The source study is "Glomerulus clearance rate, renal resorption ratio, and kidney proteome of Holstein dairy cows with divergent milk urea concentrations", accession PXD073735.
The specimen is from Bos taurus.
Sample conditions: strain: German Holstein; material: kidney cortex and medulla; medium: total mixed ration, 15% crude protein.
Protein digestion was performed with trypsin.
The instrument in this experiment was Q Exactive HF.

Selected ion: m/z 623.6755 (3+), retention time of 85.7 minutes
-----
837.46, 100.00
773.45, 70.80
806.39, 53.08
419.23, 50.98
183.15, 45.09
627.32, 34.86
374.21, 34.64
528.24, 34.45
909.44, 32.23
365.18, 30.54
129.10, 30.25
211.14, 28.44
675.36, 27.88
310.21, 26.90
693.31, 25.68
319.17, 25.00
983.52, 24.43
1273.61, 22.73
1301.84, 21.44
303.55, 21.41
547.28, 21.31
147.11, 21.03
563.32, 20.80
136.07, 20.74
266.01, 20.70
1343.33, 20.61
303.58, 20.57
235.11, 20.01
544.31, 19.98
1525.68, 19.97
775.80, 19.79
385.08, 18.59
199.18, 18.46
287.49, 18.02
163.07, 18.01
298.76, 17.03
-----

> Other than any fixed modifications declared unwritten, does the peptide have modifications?
Yes, record oxidation on M1 and oxidation on M15.

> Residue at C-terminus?
Residue: lysine (K).

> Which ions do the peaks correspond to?
837.46: y7, 773.45: y7-64, 806.39: b7, 419.23: y7^2, 627.32: y5, 374.21: b3, 528.24: y4, 365.18: y3, 129.10: y1-18, 310.21: b3-64, 693.31: b6, 147.11: y1, 563.32: y5-64, 136.07: imm Y, 544.31: internal PLVYA

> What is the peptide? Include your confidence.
{"M[+15.9949]LLMMGLLLPLVYAM[+15.9949]K": "very likely", "MLLM[+15.9949]MGLLLPLVYAM[+15.9949]K": "long shot"}
The fragments leave the site open.

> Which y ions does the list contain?
y1, y3, y4, y5 and y7.